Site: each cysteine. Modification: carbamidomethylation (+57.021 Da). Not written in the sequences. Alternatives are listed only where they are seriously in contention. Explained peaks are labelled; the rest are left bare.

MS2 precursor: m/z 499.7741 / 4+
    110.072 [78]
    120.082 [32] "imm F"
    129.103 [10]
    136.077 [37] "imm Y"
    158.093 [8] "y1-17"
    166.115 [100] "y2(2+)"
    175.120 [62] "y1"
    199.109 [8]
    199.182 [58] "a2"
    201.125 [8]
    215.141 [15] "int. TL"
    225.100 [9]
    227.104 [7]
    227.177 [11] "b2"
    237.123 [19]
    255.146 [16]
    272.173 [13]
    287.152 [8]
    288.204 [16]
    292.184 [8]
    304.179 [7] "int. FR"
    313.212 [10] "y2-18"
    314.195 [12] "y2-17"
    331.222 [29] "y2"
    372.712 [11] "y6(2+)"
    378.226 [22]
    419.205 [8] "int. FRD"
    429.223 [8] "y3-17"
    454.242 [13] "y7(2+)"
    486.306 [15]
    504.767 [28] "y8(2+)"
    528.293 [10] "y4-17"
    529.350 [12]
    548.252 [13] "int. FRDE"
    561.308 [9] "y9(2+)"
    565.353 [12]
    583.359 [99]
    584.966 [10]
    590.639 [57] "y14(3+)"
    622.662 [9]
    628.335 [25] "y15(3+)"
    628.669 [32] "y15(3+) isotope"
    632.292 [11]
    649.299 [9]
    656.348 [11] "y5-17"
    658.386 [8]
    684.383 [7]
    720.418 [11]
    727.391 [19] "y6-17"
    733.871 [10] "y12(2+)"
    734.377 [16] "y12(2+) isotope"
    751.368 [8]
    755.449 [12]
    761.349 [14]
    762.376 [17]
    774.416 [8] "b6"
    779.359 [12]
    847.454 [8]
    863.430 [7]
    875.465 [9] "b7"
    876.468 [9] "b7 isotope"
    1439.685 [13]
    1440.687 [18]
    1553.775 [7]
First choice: LLFRDETLTYAQVDRR (prob. 99%)
Calculated monoisotopic mass: 1995.0538 Da; Precursor mass error: +6.8 ppm; Share of listed intensity explained: 56%; Bonds covered: 10 of 15; Observed mass: 1995.067 Da; Order not shown by the fragments: F3-R4, D5-E6, A11-D14

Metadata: The sample analysed here came from Homo sapiens. Spectra were acquired by HCD fragmentation.